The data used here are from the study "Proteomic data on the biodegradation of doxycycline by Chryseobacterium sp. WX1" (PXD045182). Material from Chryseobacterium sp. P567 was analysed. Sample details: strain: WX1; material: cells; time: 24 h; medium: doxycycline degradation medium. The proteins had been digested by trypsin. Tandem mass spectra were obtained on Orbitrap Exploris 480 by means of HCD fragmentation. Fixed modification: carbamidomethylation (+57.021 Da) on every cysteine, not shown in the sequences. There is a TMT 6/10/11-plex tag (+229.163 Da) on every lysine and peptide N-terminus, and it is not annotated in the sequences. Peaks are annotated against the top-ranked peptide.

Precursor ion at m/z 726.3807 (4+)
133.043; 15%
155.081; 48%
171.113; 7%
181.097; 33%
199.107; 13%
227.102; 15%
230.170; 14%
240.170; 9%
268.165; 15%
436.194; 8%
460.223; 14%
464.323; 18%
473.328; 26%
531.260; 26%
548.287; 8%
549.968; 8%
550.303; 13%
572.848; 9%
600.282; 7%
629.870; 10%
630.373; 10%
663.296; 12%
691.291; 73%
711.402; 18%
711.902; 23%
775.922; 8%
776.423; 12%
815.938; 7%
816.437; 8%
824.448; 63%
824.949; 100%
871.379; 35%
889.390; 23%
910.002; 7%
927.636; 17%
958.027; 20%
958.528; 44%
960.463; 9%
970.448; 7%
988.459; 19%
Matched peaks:
* 473.328 = y(2) +PK
* 927.636 = y(4) +PK
* 464.323 = y(4)^2+
* 572.848 = y(6)^2+ +GC
* 629.870 = y(7)^2+ +N
* 711.402 = y(8)^2+ +Y
* 775.922 = y(9)^2+ +E
* 824.448 = y(10)^2+ +P
* 549.968 = y(10)^3+
* 958.027 = y(13)^2+ +PGL
* 460.223 = b(2) +DD
* 531.260 = b(3) +A
* 691.291 = b(4) +C
* 889.390 = b(6) +PT
* 988.459 = b(7) +V
* 815.938 = y(10)-NH3^2+
* 871.379 = b(6)-H2O
* 970.448 = b(7)-H2O
* 663.296 = a(4)
* 960.463 = a(7)
* 155.081 = int PG
* 171.113 = int GL
* 181.097 = int PT-H2O
* 199.107 = int PT
* 227.102 = int PE
* 268.165 = int PGL
* 133.043 = C(cam) immonium
* 230.170 = cleaved tag
* 550.303 = y(10)^3+ isotope
* 630.373 = y(7)^2+ isotope
* 711.902 = y(8)^2+ isotope
* 776.423 = y(9)^2+ isotope
* 816.437 = y(10)-NH3^2+ isotope
* 824.949 = y(10)^2+ isotope
* 958.528 = y(13)^2+ isotope
Proposed peptide: DDACPTVPGLPEYNGCPKPK, probability 99%
PTMs: only the fixed ones
Chemical formula: C119[13C]12H207N28[15N]3O38S2
Precursor error: -1.3 ppm
Share of listed intensity explained: 95%
Backbone bonds with an ion: 12 of 19
Measured neutral mass: 2901.494 Da
Residues the ladder does not order: D1-D2, P5-T6, P8-L10, G15-C16, P17-K18, P19-K20